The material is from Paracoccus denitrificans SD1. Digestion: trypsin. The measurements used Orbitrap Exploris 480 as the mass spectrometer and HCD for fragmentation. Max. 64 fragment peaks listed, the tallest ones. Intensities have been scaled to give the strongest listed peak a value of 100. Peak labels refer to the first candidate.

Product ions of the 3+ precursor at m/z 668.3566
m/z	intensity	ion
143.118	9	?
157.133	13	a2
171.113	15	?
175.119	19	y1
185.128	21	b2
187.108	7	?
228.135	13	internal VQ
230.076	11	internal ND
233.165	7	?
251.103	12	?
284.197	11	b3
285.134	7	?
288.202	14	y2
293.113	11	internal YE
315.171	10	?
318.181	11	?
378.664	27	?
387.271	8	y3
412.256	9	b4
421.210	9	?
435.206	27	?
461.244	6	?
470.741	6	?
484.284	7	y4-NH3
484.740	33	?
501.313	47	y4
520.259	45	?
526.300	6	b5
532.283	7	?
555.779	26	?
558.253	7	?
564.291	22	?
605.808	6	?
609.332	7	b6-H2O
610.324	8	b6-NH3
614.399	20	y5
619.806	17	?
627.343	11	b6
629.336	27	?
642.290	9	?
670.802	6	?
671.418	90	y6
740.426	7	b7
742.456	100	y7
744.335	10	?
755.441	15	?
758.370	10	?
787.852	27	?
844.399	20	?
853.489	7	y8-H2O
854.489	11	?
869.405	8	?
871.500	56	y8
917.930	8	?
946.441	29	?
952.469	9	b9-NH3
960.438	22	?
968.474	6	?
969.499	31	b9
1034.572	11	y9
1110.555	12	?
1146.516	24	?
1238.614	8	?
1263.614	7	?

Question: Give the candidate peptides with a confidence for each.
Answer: LAVQNTLNDYEAGINVLR
Confidence in the match: firm, 99%
Not ruled out: none found
Likely co-fragmented peptide: IGFLSFGHWSDEPASQAR (3+), giving b2 at 171.113 | b3 at 318.181 | y4 at 461.244 | y5 at 532.283 | y6 at 629.336 | y9 at 960.438 | y10 at 1146.516